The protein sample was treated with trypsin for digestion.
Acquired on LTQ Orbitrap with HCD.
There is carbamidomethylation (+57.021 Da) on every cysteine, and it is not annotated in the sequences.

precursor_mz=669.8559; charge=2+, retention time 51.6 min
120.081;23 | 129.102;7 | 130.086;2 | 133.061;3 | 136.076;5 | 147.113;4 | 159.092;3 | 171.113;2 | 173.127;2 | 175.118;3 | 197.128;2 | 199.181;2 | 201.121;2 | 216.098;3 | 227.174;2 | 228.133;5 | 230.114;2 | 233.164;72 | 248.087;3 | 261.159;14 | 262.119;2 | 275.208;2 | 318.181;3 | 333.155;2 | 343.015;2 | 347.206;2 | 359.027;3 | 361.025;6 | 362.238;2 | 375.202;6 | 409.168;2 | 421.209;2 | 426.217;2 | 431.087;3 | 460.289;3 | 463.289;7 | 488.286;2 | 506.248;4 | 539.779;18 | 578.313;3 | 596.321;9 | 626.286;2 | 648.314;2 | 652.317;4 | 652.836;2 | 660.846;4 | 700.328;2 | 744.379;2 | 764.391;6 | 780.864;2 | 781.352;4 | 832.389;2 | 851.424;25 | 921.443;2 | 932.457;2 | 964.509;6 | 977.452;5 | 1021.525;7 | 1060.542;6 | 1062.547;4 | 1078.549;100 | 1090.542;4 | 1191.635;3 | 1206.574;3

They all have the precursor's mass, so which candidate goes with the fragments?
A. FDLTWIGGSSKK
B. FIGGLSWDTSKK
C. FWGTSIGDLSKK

Choice B, FIGGLSWDTSKK. b and y ions with a match: 5 for A, 18 for B and 5 for C.

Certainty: 0.99
Annotation:
120.081,Imm-F
129.102,y1-H2O
130.086,y1-NH3
147.113,y1
159.092,Imm-W
171.113,int. IG
173.127,int. LS-CO
201.121,int. LS
228.133,int. IGG
233.164,a2
261.159,b2
275.208,y2
318.181,b3
347.206,a4
362.238,y3
375.202,b4
426.217,y7^2
460.289,a5
463.289,y4
488.286,b5
539.779,y10^2
578.313,y5
596.321,y11^2
660.846,precursor-H2O^2
764.391,y6
851.424,y7
964.509,y8
1021.525,y9
1060.542,y10-H2O
1078.549,y10
1191.635,y11